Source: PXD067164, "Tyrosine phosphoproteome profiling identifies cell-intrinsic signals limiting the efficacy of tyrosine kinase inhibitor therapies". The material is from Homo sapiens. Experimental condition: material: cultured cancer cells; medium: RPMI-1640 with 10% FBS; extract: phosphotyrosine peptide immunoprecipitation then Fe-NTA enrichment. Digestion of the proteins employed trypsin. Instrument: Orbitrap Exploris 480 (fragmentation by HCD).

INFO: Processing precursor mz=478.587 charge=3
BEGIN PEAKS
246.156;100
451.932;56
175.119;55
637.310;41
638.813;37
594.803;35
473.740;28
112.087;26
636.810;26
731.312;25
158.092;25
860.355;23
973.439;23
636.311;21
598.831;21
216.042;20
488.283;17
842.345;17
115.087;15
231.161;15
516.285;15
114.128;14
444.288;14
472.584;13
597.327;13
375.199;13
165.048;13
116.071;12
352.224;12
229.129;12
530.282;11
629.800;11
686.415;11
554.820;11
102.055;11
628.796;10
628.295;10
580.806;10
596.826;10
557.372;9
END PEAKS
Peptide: (+304.21)-RIEY(+79.97)IEAR, 99%
Formula: C54[13C]7H102N15[15N]2O20P | Calculated monoisotopic mass: 1432.7400 Da | Share of listed intensity explained: 58% | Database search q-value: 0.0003 | Protein match: Protein BRICK1 (BRK1, Q8WUW1) | Residues: 60-67 | Observed mass: 1432.739 Da | Order not shown by the fragments: none
Fragment ions: 175.12 -> y1, 246.16 -> y2, 375.20 -> y3, 488.28 -> y4, 731.31 -> y5, 860.36 -> y6, 973.44 -> y7, 231.16 -> b1^2, 352.22 -> b3^2, 473.74 -> b4^2, 530.28 -> b5^2, 594.80 -> b6^2, 158.09 -> y1-NH3, 229.13 -> y2-NH3, 842.35 -> y6-H2O, 557.37 -> b2-NH3, 686.42 -> b3-NH3, 472.58 -> prec-H2O^3, 102.06 -> E immonium, 112.09 -> R-NH3 immonium, 216.04 -> Y(ph) immonium